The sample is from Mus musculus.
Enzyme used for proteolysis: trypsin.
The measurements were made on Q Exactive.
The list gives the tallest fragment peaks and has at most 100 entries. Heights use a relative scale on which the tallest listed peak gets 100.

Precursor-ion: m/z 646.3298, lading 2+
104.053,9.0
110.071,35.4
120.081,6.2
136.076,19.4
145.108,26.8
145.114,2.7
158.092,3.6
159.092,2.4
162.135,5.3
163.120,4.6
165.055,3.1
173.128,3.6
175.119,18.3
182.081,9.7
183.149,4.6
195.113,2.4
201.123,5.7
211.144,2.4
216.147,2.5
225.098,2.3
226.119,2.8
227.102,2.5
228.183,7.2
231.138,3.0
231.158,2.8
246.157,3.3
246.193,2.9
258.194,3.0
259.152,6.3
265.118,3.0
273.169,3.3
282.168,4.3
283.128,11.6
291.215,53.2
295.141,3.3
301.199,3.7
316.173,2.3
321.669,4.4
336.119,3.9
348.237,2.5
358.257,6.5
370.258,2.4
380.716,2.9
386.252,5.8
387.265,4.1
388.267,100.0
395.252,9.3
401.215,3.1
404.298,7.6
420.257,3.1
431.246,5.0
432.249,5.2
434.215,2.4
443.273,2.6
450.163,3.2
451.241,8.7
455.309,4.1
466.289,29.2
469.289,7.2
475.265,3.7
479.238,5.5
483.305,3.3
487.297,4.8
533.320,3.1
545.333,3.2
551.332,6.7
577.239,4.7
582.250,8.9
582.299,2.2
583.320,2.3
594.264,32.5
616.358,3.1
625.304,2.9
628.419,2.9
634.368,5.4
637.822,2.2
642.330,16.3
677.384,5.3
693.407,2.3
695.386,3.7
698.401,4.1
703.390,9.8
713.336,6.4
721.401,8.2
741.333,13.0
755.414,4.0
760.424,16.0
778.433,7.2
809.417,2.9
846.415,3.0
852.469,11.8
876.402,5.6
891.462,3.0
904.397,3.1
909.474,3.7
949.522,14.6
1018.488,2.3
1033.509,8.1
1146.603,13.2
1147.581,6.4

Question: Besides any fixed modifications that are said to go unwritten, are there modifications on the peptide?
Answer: Modified: yes (an iTRAQ 4-plex tag on the N-terminus and an iTRAQ 4-plex tag on K8).

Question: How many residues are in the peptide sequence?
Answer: The peptide has 8 residues.

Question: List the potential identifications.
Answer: (itraq4)-NGYDFYPK(itraq4) - almost certain

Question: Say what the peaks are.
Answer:
| m/z | ion |
|---|---|
| 388.267 | y2 |
| 291.215 | y1 |
| 594.264 | b4 |
| 145.108 | tag ion |
| 136.076 | Imm-Y |
| 741.333 | b5 |
| 451.241 | a3 |
| 1033.509 | y7 |
| 551.332 | y3 |
| 713.336 | a5 |
| 259.152 | b1 |
| 120.081 | Imm-F |
| 876.402 | a6 |
| 479.238 | b3 |
| 577.239 | b4-17 |
| 698.401 | y4 |
| 336.119 | internal GYD |
| 904.397 | b6 |
| 533.320 | y3-18 |
| 231.158 | a1 |
| 370.258 | y2-18 |
| 316.173 | b2 |
| 637.822 | parent-17^2 |

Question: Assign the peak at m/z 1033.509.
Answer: For m/z 1033.509, the assignment is y7: the last 7 residues (GYDFYPK), charge 1+.

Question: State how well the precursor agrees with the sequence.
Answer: Theory gives m/z 646.3317; the error is then -2.9 ppm.